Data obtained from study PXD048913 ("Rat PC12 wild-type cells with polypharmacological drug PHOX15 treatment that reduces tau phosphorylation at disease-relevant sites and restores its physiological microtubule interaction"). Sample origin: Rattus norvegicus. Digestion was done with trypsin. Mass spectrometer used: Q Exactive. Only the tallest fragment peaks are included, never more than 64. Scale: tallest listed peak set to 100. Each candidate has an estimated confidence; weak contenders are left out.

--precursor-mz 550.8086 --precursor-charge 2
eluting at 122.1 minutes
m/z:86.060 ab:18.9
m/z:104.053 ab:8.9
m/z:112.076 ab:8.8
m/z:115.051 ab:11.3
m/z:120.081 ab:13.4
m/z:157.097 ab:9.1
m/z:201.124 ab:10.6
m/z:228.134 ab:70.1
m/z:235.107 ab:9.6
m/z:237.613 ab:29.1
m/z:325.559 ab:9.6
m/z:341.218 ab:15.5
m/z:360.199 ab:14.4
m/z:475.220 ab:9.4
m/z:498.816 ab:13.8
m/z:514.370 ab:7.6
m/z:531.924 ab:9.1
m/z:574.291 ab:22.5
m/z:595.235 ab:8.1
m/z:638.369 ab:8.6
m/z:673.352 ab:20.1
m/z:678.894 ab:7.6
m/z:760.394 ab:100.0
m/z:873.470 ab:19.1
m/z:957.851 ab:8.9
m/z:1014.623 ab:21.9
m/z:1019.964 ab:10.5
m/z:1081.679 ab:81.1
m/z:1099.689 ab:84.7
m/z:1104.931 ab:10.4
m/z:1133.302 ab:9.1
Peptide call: [Carbamyl]-ALLSVVDNAR
Confidence: very likely, 85%
Mods: carbamylation on the N-terminus; Formula: C46H81N15O16; Theoretical neutral mass: 1099.5986 Da; Matched intensity: 43%; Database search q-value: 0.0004; Protein: 5'-3' exonuclease PLD3 (Pld3, Q5FVH2); Protein positions: 308-317; Precursor neutral mass: 1099.603 Da
Ion assignments:
m/z:86.060 ab:18.9 id:?
m/z:104.053 ab:8.9 id:?
m/z:112.076 ab:8.8 id:?
m/z:115.051 ab:11.3 id:b1
m/z:120.081 ab:13.4 id:?
m/z:157.097 ab:9.1 id:?
m/z:201.124 ab:10.6 id:LS internal
m/z:228.134 ab:70.1 id:b2
m/z:235.107 ab:9.6 id:?
m/z:237.613 ab:29.1 id:?
m/z:325.559 ab:9.6 id:?
m/z:341.218 ab:15.5 id:b3
m/z:360.199 ab:14.4 id:y3
m/z:475.220 ab:9.4 id:y4
m/z:498.816 ab:13.8 id:?
m/z:514.370 ab:7.6 id:?
m/z:531.924 ab:9.1 id:?
m/z:574.291 ab:22.5 id:y5
m/z:595.235 ab:8.1 id:?
m/z:638.369 ab:8.6 id:?
m/z:673.352 ab:20.1 id:y6
m/z:678.894 ab:7.6 id:?
m/z:760.394 ab:100.0 id:y7
m/z:873.470 ab:19.1 id:y8
m/z:957.851 ab:8.9 id:?
m/z:1014.623 ab:21.9 id:?
m/z:1019.964 ab:10.5 id:?
m/z:1081.679 ab:81.1 id:?
m/z:1099.689 ab:84.7 id:?
m/z:1104.931 ab:10.4 id:?
m/z:1133.302 ab:9.1 id:?